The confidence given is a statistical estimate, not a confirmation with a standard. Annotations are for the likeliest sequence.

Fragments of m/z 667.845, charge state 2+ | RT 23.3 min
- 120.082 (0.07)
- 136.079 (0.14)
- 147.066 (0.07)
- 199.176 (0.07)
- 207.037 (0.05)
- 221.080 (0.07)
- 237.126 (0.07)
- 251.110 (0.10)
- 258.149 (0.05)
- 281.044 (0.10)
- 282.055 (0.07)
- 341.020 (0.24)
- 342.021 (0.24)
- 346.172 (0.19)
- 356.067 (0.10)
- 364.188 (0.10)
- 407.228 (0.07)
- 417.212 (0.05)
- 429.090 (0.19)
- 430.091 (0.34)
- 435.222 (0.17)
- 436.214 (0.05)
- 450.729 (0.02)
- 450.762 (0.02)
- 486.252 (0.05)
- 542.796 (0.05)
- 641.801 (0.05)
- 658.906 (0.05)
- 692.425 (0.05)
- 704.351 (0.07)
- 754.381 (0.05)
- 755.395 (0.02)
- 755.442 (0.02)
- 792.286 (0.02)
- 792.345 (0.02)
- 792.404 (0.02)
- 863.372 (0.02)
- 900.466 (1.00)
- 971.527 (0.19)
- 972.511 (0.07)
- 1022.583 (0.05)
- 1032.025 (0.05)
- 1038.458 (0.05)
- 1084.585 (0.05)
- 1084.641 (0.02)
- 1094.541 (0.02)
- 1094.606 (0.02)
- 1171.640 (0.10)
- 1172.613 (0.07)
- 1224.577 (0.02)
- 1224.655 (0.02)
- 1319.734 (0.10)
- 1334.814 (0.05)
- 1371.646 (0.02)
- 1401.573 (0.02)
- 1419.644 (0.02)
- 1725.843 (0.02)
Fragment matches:
- y2-H2O, 258.149
- b3-H2O, 346.172
- b3, 364.188
- a4, 407.228
- b4-H2O, 417.212
- b4, 435.222
- y8^2, 450.729
- y9^2, 486.252
- y10^2, 542.796
- y6, 704.351
- y8, 900.466
- y10, 1084.585
- y11, 1171.640
Best match: YSLAPVADELEK (prob. 0.90)
Chemical formula: C60H95N13O21
Calculated mass: 1333.6765 Da
Matched intensity: 38%
Bond coverage: 5 of 11
Observed mass: 1333.675 Da

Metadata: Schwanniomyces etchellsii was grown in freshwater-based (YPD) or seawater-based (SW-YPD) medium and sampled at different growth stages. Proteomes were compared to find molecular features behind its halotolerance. The sample: organism: Schwanniomyces etchellsii; strain: CECT 11406; material: yeast cells. Digestion of the proteins employed trypsin. Mass spectrometer used: TripleTOF 6600+.